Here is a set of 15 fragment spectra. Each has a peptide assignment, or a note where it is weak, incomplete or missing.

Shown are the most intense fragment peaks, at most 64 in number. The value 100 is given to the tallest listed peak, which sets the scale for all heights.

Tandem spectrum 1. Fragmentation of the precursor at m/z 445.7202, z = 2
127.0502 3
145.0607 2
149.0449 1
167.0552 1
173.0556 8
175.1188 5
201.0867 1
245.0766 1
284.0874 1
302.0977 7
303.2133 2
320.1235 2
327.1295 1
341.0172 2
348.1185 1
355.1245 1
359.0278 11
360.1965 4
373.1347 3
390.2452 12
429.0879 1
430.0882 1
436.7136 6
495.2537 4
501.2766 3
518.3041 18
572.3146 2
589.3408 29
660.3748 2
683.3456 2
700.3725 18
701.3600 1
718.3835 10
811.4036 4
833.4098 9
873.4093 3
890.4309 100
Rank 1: GDEAQSKR
Est. probability: 99%
Also possible: -
Fragment assignments: 145.06 a2, 173.06 b2, 175.12 y1, 201.09 int(EA), 245.08 int(DE), 284.09 b3-H2O, 302.10 b3, 303.21 y2, 355.12 b4-H2O, 373.13 b4, 390.25 y3, 436.71 precursor-H2O^2, 501.28 y4-NH3, 518.30 y4, 572.31 y5-NH3, 589.34 y5, 700.37 y6-H2O, 701.36 y6-NH3, 718.38 y6, 833.41 y7, 890.43 precursor

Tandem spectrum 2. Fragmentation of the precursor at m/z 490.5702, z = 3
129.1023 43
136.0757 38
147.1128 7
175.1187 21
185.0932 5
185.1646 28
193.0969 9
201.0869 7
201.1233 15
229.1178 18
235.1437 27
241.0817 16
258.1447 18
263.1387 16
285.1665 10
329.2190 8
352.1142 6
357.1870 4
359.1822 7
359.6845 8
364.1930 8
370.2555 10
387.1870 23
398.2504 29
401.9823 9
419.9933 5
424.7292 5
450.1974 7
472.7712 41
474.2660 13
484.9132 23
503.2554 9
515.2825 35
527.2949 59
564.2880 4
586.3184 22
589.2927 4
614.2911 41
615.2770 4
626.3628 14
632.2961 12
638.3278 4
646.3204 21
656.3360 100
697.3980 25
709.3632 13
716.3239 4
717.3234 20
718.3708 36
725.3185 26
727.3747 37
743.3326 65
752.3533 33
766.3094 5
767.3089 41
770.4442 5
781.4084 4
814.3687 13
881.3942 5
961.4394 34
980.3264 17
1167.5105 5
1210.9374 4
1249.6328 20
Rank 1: RQLEEAE[Dehydrated]EEAQR
Est. probability: 75%
Also possible: RQLEEAEE[Dehydrated]EAQR (prob. 15%)
Fragment assignments, assuming the first: 175.12 y1, 285.17 b2, 357.19 y3-NH3, 364.19 b6^2, 370.26 a3, 398.25 b3, 503.26 y4, 527.29 b4, 614.29 y5-H2O, 615.28 y5-NH3, 632.30 y5, 638.33 b5-H2O, 656.34 b5, 709.36 b6-H2O, 725.32 y6-H2O, 727.37 b6, 743.33 y6, 814.37 y7, 1167.51 b10

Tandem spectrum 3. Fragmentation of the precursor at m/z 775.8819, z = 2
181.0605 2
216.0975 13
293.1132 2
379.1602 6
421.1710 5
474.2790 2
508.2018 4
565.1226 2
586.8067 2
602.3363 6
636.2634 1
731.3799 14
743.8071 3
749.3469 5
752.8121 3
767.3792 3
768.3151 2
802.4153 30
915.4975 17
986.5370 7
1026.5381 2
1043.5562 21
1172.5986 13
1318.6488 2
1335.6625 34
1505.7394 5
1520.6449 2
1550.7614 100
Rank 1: unassigned

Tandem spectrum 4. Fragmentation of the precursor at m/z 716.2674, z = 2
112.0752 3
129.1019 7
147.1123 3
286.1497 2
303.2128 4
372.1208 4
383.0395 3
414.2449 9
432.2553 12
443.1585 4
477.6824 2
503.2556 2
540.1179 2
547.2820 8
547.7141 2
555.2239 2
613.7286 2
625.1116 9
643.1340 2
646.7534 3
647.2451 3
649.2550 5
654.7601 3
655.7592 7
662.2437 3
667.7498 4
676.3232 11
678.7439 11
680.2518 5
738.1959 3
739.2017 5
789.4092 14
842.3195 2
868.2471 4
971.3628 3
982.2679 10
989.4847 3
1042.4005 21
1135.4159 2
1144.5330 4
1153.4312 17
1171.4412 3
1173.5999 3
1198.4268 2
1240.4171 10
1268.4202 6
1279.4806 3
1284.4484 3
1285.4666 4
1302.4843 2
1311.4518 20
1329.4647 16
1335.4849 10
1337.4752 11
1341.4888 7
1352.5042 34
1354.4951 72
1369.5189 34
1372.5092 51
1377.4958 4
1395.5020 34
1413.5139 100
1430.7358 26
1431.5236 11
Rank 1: EMEAELEDERK with an iron(III) ion in place of three protons (+52.911 Da); the site is not settled
Est. probability: 90%
Also possible: -
Fragment assignments: 129.10 y1-H2O, 147.11 y1, 303.21 y2, 372.12 b3-H2O, 383.04 int(EAE[Cation:Fe]), 414.24 y3-H2O, 432.26 y3, 443.16 b4-H2O, 540.12 int(E[Cation:Fe]LED), 547.28 y4, 625.11 b5-H2O, 676.32 y5, 738.20 b6-H2O, 789.41 y6, 971.36 y7, 982.27 b8-H2O, 1042.40 y8, 1153.43 y9-H2O, 1171.44 y9, 1285.47 y10-NH3, 1302.48 y10, 1431.52 precursor

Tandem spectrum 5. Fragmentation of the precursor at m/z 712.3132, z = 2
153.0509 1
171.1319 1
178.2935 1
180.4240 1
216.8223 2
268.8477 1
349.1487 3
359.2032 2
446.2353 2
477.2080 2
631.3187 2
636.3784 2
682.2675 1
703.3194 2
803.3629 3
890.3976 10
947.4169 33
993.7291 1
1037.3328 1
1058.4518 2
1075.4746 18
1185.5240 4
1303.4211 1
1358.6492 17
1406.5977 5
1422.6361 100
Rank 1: YGQQGSGS[Formyl]GQSPSR
Est. probability: 85%
Also possible: -
Fragment assignments: 349.15 b3, 359.20 y3, 446.24 y4, 477.21 b4, 631.32 y6, 803.36 y8, 890.40 y9, 947.42 y10, 1058.45 y11-NH3, 1075.47 y11, 1185.52 y12-H2O

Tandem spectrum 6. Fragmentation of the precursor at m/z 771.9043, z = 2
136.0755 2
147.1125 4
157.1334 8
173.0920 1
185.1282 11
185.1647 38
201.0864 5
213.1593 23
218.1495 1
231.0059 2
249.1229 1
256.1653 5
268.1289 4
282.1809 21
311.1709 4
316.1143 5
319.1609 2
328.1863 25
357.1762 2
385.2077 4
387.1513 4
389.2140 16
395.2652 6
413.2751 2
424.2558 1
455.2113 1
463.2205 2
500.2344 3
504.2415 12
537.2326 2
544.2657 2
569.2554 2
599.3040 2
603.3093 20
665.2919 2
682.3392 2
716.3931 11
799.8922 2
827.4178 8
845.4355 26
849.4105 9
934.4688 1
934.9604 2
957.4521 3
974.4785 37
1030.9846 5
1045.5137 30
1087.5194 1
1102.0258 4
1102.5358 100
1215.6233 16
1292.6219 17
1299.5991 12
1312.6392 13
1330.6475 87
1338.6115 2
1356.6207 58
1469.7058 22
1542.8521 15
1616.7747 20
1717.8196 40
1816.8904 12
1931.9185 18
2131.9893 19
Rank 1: LVS[Formyl]IGAEEIVDGNAK
Est. probability: 90%
Also possible: -
Fragment assignments: 147.11 y1, 173.09 int(AE-CO), 185.16 a2, 201.09 int(AE), 213.16 b2, 218.15 y2, 328.19 b3, 357.18 int(S[Formyl]IGA), 385.21 int(VS[Formyl]IG), 387.15 int(GAEE), 389.21 y4, 504.24 y5, 599.30 y12-H2O^2, 603.31 y6, 716.39 y7, 827.42 b8, 845.44 y8, 957.45 y9-NH3, 974.48 y9, 1045.51 y10, 1102.54 y11, 1215.62 y12, 1312.64 y13-H2O, 1330.65 y13

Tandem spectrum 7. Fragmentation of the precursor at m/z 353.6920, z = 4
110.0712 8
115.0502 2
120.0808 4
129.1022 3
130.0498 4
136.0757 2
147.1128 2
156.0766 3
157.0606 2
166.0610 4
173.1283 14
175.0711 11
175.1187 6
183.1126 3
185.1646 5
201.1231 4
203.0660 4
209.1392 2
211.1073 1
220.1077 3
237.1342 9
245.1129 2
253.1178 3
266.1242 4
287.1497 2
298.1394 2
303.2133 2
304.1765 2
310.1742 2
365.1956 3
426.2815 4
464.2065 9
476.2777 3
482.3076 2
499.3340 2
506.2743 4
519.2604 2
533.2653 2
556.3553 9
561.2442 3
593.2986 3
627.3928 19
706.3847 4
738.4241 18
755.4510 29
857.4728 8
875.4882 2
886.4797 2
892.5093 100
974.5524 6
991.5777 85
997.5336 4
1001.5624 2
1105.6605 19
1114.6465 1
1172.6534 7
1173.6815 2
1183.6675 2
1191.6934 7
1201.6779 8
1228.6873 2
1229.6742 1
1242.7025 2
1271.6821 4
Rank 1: DSIVHQAGM[Carbamidomethyl]LKR
Est. probability: 25%
Also possible: DSIVH[Carbamidomethyl]QAGMLKR (prob. 15%)
Fragment assignments, assuming the first: 110.07 imm. H, 175.07 a2, 175.12 y1, 203.07 b2, 298.14 b3-H2O, 303.21 y2, 997.53 y8

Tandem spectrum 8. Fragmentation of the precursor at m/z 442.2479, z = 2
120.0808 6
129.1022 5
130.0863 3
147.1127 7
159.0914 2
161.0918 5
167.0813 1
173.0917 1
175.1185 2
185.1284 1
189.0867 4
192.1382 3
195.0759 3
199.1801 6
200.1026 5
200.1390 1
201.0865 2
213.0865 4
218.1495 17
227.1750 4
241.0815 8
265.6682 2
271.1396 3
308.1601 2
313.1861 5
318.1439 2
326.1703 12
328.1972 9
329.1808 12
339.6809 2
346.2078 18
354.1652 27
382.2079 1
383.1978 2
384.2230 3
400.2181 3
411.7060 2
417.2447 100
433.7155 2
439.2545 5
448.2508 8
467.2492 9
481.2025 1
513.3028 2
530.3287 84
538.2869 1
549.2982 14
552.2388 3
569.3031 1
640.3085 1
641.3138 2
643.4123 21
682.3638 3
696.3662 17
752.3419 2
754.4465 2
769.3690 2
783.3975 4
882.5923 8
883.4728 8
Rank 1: EE[Dehydrated]ILAQAK
Est. probability: 50%
Also possible: E[Dehydrated]EILAQAK (prob. 40%)
Fragment assignments, assuming the first: 129.10 y1-H2O, 130.09 y1-NH3, 147.11 y1, 185.13 int(LA), 199.18 int(IL-CO), 200.10 int(AQ), 200.14 y2-H2O, 213.09 a2, 218.15 y2, 227.18 int(IL), 241.08 b2, 265.67 y5^2, 271.14 int(AQA), 313.19 int(LAQ), 326.17 a3, 328.20 y3-H2O, 329.18 y3-NH3, 346.21 y3, 354.17 b3, 384.22 int(LAQA), 400.22 y4-NH3, 417.24 y4, 439.25 a4, 467.25 b4, 513.30 y5-NH3, 530.33 y5, 538.29 b5, 643.41 y6, 754.45 y7

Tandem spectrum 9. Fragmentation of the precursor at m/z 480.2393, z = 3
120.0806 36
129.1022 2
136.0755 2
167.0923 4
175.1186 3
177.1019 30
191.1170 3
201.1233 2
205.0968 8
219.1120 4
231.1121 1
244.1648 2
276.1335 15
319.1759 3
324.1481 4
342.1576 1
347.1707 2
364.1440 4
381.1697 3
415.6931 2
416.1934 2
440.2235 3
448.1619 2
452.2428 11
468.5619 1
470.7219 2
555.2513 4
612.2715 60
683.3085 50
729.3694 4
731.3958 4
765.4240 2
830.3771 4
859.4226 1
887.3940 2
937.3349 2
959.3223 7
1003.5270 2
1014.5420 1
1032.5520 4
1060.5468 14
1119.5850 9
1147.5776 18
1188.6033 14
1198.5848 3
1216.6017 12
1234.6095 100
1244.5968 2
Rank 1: GFSSGSAVVS[Formyl]GGSRR
Est. probability: 15%
Also possible: GFSSGSAVVSGGS[Formyl]RR (prob. 15%)
Fragment assignments, assuming the first: 120.08 imm. F, 175.12 y1, 177.10 a2, 205.10 b2, 729.37 y7-NH3, 1003.53 y10, 1060.55 y11, 1147.58 y12, 1216.60 y13-H2O, 1234.61 y13

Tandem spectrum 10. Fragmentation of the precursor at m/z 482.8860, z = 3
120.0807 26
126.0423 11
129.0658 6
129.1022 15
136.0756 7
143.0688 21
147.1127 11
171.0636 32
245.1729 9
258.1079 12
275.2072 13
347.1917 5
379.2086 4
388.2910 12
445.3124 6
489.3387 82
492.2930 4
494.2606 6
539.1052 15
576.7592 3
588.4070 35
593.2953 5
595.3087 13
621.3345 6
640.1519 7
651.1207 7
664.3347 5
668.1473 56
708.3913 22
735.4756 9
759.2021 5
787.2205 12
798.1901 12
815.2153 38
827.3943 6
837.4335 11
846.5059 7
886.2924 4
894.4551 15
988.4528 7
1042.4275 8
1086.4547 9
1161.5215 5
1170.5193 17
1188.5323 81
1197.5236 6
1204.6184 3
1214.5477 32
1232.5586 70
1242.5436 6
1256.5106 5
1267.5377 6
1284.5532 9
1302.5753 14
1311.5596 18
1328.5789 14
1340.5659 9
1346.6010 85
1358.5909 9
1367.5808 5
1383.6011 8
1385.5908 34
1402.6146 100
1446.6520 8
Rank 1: TNAENEFVTIKK, carrying an iron(III) ion in place of three protons (+52.911 Da) at an undetermined site
Est. probability: 90%
Also possible: -
Fragment assignments: 120.08 imm. F, 129.10 y1-H2O, 147.11 y1, 245.17 y4^2, 275.21 y2, 388.29 y3, 489.34 y4, 588.41 y5, 735.48 y6, 846.51 y7-H2O, 1328.58 y11-NH3

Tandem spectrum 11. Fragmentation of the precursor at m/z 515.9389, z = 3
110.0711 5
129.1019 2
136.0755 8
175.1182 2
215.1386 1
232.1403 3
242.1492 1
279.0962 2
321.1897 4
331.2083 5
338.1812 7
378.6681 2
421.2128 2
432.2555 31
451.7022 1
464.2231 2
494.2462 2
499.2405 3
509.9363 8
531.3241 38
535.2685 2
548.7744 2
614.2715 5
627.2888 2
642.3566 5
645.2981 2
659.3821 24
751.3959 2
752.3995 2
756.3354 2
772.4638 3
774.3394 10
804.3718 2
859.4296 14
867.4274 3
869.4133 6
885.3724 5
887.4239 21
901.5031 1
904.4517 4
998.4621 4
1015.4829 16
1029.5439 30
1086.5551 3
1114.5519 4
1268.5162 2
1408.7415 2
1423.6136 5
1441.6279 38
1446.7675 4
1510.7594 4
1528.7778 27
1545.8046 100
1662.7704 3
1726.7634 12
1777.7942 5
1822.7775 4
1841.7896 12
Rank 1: HSKYEELQVTVGR
Est. probability: 99%
Also possible: -
Fragment assignments: 110.07 imm. H, 136.08 imm. Y, 175.12 y1, 232.14 y2, 242.15 int(LQ), 321.19 y6-H2O^2, 331.21 y3, 378.67 b6-H2O^2, 432.26 y4, 499.24 b8-H2O^2, 509.94 precursor-H2O^3, 531.32 y5, 548.77 b9-H2O^2, 627.29 b5-H2O, 642.36 y6-NH3, 645.30 b5, 659.38 y6, 756.34 b6-H2O, 772.46 y7, 774.34 b6, 859.43 a7, 869.41 b7-H2O, 887.42 b7, 901.50 y8, 998.46 b8-NH3, 1015.48 b8, 1086.56 a9, 1114.55 b9, 1408.74 y12, 1545.80 precursor

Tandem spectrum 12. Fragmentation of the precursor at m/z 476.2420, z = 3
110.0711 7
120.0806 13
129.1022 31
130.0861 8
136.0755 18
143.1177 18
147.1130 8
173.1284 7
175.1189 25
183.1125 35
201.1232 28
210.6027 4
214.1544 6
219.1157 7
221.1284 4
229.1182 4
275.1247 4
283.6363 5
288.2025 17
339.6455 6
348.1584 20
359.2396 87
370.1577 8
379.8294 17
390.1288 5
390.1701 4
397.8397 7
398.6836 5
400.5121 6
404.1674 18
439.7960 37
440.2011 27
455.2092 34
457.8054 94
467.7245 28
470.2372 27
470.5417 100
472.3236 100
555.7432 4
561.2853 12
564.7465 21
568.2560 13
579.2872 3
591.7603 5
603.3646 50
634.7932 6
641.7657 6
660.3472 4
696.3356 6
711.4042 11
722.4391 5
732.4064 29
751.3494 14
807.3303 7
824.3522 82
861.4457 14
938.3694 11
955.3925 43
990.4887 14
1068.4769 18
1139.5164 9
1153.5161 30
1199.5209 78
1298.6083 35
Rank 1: KNH[Carbamidomethyl]EEEMLALR
Est. probability: 65%
Also possible: -
Fragment assignments: 110.07 imm. H, 175.12 y1, 210.60 b3-NH3^2, 219.12 b3^2, 275.12 b4-NH3^2, 283.64 b4^2, 288.20 y2, 339.65 b5-NH3^2, 348.16 b5^2, 359.24 y3, 404.17 b6-NH3^2, 470.24 precursor-H2O^3, 472.32 y4, 603.36 y5, 732.41 y6, 807.33 b6-NH3, 824.35 b6, 861.45 y7, 938.37 b7-NH3, 955.39 b7, 990.49 y8, 1068.48 b8, 1139.52 b9, 1298.61 y10

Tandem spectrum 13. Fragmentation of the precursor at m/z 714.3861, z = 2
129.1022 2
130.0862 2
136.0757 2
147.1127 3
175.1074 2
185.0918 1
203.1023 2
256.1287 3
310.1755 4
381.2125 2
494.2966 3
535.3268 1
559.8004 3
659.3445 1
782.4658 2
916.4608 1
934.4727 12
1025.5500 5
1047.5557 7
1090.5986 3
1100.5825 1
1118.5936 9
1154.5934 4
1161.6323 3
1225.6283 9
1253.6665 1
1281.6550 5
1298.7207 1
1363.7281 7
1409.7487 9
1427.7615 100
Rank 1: ESHRLPVEVAYK
Est. probability: 90%
Also possible: -
Fragment assignments: 129.10 y1-H2O, 130.09 y1-NH3, 136.08 imm. Y, 147.11 y1, 310.18 y2, 381.21 y3, 559.80 b10^2, 1047.56 b9, 1090.60 a10, 1100.58 b10-H2O, 1118.59 b10, 1253.67 a11, 1281.66 b11, 1298.72 y11, 1427.76 precursor

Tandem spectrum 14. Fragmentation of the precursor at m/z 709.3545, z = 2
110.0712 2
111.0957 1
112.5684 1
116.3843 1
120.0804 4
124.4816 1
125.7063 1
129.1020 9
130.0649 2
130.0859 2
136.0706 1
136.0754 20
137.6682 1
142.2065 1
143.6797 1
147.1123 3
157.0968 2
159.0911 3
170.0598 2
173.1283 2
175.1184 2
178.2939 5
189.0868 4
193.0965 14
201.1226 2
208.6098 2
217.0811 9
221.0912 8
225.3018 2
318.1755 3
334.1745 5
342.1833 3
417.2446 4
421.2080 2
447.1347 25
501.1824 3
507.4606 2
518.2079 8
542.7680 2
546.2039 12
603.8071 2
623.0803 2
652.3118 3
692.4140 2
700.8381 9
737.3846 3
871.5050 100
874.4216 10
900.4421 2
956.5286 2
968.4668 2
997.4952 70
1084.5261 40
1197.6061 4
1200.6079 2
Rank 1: GYISPYFINTS[Formyl]K
Est. probability: 50%
Also possible: GYISPYFINT[Formyl]SK (prob. 35%)
Fragment assignments, assuming the first: 120.08 imm. F, 129.10 y1-H2O, 130.09 y1-NH3, 136.08 imm. Y, 147.11 y1, 173.13 int(IS-CO), 189.09 int(TS[Formyl]-CO), 193.10 a2, 201.12 int(IS), 217.08 int(TS[Formyl]), 221.09 b2, 334.17 b3, 421.21 b4, 542.77 y9^2, 700.84 precursor-NH3^2, 737.38 y6, 900.44 y7, 997.50 y8, 1084.53 y9, 1197.61 y10

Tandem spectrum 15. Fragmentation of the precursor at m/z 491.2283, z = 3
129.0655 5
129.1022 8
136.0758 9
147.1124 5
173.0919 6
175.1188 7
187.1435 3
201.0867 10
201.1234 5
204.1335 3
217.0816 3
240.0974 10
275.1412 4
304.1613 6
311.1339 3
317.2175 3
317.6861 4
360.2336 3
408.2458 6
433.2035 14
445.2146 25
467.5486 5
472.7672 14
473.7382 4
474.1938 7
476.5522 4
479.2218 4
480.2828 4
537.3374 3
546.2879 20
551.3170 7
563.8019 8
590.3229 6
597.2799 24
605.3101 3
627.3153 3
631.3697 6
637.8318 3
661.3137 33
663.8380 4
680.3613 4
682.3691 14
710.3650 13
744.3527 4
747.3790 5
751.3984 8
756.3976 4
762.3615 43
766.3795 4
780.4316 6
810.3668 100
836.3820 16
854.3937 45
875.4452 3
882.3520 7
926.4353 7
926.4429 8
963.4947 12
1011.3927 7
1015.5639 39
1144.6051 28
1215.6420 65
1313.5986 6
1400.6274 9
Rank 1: ASLENSLEETKGR with a calcium ion in place of two protons (+37.947 Da); the site is not settled
Est. probability: 40%
Also possible: -
Fragment assignments: 175.12 y1, 360.23 y3, 467.55 y12^3, 479.22 y8^2, 590.32 y5, 882.35 b8, 1011.39 b9, 1313.60 y11, 1400.63 y12

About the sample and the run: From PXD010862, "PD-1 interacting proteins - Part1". This sample is of Mus musculus origin. The study identifies proteins interacting with the coinhibitory receptor PD-1 in primary mouse CD4+ effector T cells by affinity purification of endogenously Twin-Strep-tagged PD-1 followed by mass spectrometry. Cells from PD-1-OST knock-in mice and from wild-type control mice were left unstimulated or treated with pervanadate for 2, 5 or 15 min, in three independent biological replicates. The sample was digested using trypsin. The instrument used was Orbitrap Fusion Lumos. Fragments with a clear isotope pattern were recalculated as singly charged ions.